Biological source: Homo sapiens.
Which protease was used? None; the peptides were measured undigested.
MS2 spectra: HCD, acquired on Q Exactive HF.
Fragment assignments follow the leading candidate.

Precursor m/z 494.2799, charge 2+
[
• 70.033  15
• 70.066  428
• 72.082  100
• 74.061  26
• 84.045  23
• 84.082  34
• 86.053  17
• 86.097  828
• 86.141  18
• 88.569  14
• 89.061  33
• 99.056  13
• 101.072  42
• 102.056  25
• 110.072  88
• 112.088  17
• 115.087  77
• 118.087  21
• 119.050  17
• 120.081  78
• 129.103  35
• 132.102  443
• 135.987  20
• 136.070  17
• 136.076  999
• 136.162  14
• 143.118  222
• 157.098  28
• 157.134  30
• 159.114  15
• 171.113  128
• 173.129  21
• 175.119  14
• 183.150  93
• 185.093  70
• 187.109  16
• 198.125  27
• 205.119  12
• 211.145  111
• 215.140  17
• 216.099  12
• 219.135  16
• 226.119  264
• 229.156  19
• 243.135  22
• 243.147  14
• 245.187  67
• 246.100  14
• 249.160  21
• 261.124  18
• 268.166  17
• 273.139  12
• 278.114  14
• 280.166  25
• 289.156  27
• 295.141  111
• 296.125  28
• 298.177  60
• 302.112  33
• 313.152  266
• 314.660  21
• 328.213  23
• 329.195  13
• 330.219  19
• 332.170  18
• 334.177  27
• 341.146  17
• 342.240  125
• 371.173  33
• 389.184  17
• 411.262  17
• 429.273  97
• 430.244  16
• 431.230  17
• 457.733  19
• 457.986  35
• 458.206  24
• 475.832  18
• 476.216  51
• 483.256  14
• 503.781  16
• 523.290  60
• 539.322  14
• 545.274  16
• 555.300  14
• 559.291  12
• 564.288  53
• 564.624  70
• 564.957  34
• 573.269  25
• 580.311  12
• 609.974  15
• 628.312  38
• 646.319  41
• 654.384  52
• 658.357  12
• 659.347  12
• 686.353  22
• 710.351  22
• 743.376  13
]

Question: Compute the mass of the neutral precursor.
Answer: 986.545 Da, which is the difference m/z − 1.00728 multiplied by 2.

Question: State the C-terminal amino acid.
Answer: Leucine or isoleucine, L/I.

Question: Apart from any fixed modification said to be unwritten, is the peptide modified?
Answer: No modifications to list.

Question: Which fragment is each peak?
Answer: 70.07 P immonium, 84.05 Q-NH3 immonium, 86.10 L/I immonium, 101.07 Q immonium, 132.10 y1, 136.08 Y immonium, 143.12 a2, 157.10 int. SP-CO, 171.11 b2, 183.15 int. PL-CO, 185.09 int. SP, 198.13 int. PQ-CO, 211.15 int. PL, 216.10 int. QS, 226.12 int. PQ, 245.19 y2, 261.12 int. YP, 280.17 int. SPL-H2O, 295.14 int. PQS-H2O, 298.18 int. SPL, 313.15 int. PQS, 334.18 b3, 342.24 y3, 389.18 int. YPQ, 411.26 y4-H2O, 429.27 y4, 431.23 b4, 476.22 int. YPQS, 523.29 int. PQSPL, 539.32 y5-H2O, 559.29 b5, 628.31 b6-H2O, 646.32 b6, 654.38 y6, 743.38 b7

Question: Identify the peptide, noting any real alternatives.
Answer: GLYPQSPLL
ID confidence: firm

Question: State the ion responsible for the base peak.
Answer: The ion observed at m/z 136.076 is Y immonium. It represents the immonium ion of tyrosine.

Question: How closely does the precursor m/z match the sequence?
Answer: By calculation the m/z is 494.2791, which means an error of +1.6 ppm.